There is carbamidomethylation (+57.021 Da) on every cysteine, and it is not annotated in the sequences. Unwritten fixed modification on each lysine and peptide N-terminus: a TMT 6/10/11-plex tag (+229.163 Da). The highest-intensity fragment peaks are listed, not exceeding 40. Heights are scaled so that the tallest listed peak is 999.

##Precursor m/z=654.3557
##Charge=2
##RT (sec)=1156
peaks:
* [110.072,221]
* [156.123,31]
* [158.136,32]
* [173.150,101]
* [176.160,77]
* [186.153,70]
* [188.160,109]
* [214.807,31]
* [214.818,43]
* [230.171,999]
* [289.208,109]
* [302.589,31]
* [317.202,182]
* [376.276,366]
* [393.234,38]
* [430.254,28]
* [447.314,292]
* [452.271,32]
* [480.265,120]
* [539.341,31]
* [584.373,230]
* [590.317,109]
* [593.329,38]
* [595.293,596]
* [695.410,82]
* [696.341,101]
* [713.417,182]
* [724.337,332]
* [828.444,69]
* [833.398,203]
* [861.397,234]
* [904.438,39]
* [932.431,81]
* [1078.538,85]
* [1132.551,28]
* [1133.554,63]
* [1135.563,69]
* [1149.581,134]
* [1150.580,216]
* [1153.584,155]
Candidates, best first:
1) SYDEHAK | almost certain
Precursor error: +3.5 ppm | Bond coverage: 6 of 6 | Protein match: Albumin (Alb, P07724) | Neutral mass: 1306.697 Da | Residues the ladder does not order: none
Peaks accounted for: y1 376.28; y2 447.31; y3 584.37; y4 713.42; y5 828.44; b1 317.20; b2 480.27; b3 595.29; b4 724.34; b5 861.40; b6 932.43; y4-18 695.41; a1 289.21; a2 452.27; a4 696.34; a5 833.40; a6 904.44; imm. H 110.07; cleaved tag 230.17

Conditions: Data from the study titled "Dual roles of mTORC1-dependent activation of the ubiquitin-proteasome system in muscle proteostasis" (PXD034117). The sample originates from Mus musculus. Sample conditions: material: skeletal muscle. Proteolytic enzyme: trypsin. Spectra from Q Exactive HF.